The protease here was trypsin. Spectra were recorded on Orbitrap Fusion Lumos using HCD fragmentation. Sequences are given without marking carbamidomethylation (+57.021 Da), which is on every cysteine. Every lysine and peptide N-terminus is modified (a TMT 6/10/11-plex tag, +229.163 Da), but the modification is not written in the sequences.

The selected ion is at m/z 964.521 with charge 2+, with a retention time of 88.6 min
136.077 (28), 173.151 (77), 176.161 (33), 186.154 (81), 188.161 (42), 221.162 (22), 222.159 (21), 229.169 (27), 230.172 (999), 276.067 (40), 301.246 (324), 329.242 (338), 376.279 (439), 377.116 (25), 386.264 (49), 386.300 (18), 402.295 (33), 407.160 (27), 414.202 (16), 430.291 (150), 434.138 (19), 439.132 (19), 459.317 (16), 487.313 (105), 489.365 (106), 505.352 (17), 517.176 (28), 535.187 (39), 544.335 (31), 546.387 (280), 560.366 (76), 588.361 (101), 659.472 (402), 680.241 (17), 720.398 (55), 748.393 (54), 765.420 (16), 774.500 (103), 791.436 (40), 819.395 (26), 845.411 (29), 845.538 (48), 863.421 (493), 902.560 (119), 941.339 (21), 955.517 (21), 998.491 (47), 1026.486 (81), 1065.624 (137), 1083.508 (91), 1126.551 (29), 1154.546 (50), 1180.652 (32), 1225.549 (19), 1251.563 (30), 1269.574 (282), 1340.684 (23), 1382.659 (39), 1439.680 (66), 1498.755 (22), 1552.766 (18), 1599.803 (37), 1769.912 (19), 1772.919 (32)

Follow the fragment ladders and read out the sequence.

Precursor m/z = 964.521, charge = 2+, neutral mass = 1927.027 Da.

y-ion ladder, read starting at the C-terminus, from H2O plus a proton (19.018):
y1 376.279: +357.261 = K(+229.16)
y2 489.365: +113.086 = L/I
y3 546.387: +57.022 = G
y4 659.472: +113.085 = L/I
y5 774.500: +115.028 = D
y6 845.538: +71.038 = A
y7 902.560: +57.022 = G
y8 1065.624: +163.064 = Y
y9 1180.652: +115.028 = D
y10 1340.684: +160.032 = C(+57.02)
y12 1498.755: +158.071 = possibly A + S, or G + T (order not shown)
y13 1599.803: +101.048 = T
The last y ion falls 328.23 short of MH+, which corresponds to V with the terminal +229.16

The b ions, taken from the N-terminus, build up from a proton (1.007):
b1 329.242: +328.235 = V with the terminal +229.16
b2 430.291: +101.049 = T
b3 487.313: +57.022 = G
b4 588.361: +101.048 = T
b5 748.393: +160.032 = C(+57.02)
b6 863.421: +115.028 = D
b7 1026.486: +163.065 = Y
b8 1083.508: +57.022 = G
b9 1154.546: +71.038 = A
b10 1269.574: +115.028 = D
b11 1382.659: +113.085 = L/I
b12 1439.680: +57.021 = G
b13 1552.766: +113.086 = L/I
(MH+ - H2O) less the final b ion: 357.26 = K(+229.16)

VTGTCDYGADLGIK, calculated mass 1927.013 Da, is the peptide that was matched. These steps cannot tell L from I.

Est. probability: 0.99
Ions assigned: 230.17 [cleaved tag], 863.42 [b6], 376.28 [y1], 659.47 [y4], 329.24 [b1], 301.25 [a1], 1269.57 [b10], 546.39 [y3], 430.29 [b2], 1065.62 [y8], 902.56 [y7], 489.37 [y2], 487.31 [b3], 774.50 [y5], 588.36 [b4], 1083.51 [b8], 1026.49 [b7], 560.37 [a4], 1439.68 [b12], 720.40 [a5], 748.39 [b5], 1154.55 [b9], 845.54 [y6], 998.49 [a7], 276.07 [CD internal], 1382.66 [b11], 1599.80 [y13], 402.30 [a2], 1180.65 [y9], 1251.56 [b10-H2O], 1126.55 [a9], 845.41 [b6-H2O], 136.08 [imm(Y)], 407.16 [DYGA internal], 377.12 [TCD internal], 1340.68 [y10], 1498.76 [y12], 955.52 [precursor-H2O^2+], 434.14 [GTCD internal], 439.13 [CDY internal], 1552.77 [b13], 459.32 [a3]